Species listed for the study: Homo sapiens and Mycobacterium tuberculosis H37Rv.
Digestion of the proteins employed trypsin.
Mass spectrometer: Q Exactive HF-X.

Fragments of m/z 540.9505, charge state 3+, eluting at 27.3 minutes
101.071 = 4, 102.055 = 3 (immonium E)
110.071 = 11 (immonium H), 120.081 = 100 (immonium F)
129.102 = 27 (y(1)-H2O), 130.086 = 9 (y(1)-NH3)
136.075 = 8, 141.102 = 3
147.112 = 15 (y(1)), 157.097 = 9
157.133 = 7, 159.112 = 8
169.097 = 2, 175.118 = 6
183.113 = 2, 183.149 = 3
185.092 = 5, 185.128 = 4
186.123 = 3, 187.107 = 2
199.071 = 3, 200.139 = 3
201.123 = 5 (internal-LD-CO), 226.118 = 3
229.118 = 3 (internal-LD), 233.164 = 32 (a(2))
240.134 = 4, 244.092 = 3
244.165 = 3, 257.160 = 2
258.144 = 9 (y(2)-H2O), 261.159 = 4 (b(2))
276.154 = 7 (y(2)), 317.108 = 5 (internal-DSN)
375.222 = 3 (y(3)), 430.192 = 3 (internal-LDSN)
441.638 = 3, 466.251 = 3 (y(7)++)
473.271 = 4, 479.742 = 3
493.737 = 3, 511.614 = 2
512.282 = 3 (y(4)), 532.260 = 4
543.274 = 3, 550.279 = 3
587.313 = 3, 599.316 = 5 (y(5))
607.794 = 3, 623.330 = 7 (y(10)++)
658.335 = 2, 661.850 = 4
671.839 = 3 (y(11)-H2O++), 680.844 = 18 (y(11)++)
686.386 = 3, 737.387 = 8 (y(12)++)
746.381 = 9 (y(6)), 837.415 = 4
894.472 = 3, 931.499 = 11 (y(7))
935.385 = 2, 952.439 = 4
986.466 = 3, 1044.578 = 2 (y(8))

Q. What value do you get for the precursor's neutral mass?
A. The neutral mass is 1619.830 Da, from (m/z − 1.00728) × 3.

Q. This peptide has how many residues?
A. The peptide is 13 residues long.

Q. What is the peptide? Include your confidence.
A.
  FLDSNIK[+57.0215]FSHVEK (probable)

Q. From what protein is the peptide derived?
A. Apolipoprotein B-100 (APOB, P04114, Homo sapiens), residues 1430 to 1442.

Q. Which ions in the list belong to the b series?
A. b2.

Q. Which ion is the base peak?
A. The ion immonium F gives the peak at m/z 120.081; it corresponds to the immonium ion of phenylalanine.

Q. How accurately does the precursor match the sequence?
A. We calculate m/z 540.9509, so the error is -0.7 ppm.